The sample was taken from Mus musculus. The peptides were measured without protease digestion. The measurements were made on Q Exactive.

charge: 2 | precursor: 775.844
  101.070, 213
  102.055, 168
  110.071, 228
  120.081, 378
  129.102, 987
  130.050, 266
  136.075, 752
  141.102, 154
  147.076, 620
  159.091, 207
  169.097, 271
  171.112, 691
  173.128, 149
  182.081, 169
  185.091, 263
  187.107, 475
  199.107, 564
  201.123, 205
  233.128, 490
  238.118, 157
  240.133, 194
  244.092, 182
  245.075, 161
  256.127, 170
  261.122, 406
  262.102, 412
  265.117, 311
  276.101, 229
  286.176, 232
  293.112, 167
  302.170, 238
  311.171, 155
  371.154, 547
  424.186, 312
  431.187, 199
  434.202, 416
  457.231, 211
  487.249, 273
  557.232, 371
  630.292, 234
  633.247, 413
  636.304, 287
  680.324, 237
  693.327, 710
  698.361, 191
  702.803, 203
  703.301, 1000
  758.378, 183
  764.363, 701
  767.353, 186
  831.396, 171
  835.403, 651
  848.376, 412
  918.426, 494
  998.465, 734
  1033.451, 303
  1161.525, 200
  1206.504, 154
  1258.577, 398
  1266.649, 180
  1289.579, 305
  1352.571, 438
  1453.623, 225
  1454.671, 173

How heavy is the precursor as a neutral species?
That works out to 1549.673 Da: (m/z − 1.00728) × 2.

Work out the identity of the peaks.
147.076 = y1 +Q; 262.102 = y2 +D; 703.301 = y6; 831.396 = y7 +K; 918.426 = y8 +S; 1033.451 = y9 +D; 1352.571 = y12 +GDF; 1453.623 = y13 +T; 199.107 = b2 +PT; 256.127 = b3 +G; 371.154 = b4 +D; 633.247 = b6 +FD; 848.376 = b8 +SK; 1289.579 = b12; 702.803 = b13²⁺ +D; 130.050 = y1-NH3; 244.092 = y2-H2O; 245.075 = y2-NH3; 238.118 = b3-H2O; 171.112 = a2; 557.232 = internal PSWAD; 101.070 = imm. Q; 120.081 = imm. F; 159.091 = imm. W

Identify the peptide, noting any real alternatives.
{"PTGDFDSKPSWADQ": "confident"}